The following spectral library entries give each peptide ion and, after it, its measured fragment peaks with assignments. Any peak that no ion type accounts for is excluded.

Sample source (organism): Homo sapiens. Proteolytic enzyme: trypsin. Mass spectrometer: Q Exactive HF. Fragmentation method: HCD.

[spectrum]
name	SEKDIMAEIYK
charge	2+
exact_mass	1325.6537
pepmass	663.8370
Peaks
- ion at 129.102, 100.0 y1-H2O
- ion at 130.086, 12.3 y1-NH3
- ion at 136.076, 21.8 Imm-Y
- ion at 147.113, 21.9 y1
- ion at 189.087, 20.2 a2
- ion at 217.082, 11.7 b2
- ion at 310.177, 23.0 y2
- ion at 332.127, 7.7 int MAE
- ion at 357.214, 4.9 int KDI
- ion at 423.260, 11.5 y3
- ion at 445.210, 4.2 int IMAE
- ion at 460.205, 18.6 b4
- ion at 555.800, 6.9 y9²⁺
- ion at 623.339, 7.7 y5
- ion at 754.380, 20.6 y6
- ion at 867.464, 16.5 y7
- ion at 904.414, 9.3 b8
- ion at 982.492, 24.8 y8
- ion at 1110.586, 9.9 y9
Confidence in the match: 99%